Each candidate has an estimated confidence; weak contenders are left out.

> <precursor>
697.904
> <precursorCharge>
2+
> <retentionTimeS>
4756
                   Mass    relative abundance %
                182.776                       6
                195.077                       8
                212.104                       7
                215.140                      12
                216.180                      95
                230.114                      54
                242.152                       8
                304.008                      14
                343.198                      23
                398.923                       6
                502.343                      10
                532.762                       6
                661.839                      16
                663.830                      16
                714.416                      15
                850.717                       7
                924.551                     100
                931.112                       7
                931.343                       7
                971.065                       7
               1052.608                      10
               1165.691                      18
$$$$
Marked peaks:
y6 714.416
y8 924.551
y9 1052.608
y10 1165.691
b2 230.114
b3 343.198
b2-18 212.104
TL internal 215.140
QL internal 242.152
Proposed peptide: TQLQPLPDTLLR [90%]
Molecular formula: C62H107N17O19; Cleavages seen: 4 of 11; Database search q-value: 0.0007; Source protein: deoxyguanosine kinase (dguok, A5WUY2); Species: Danio rerio; Precursor neutral mass: 1393.793 Da; Order not shown by the fragments: T1-Q2, P5-L6, P7-R12

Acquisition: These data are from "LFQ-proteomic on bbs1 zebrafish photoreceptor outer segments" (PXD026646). The sample analysed here came from Danio rerio. Recorded for this sample: material: photoreceptor outer segments (retina); genotype: wild type sibling; time: adult, 5 months; extract: sucrose gradient enriched outer segments. Digestion enzyme: trypsin. Fragmentation by HCD; spectra measured on Q Exactive HF.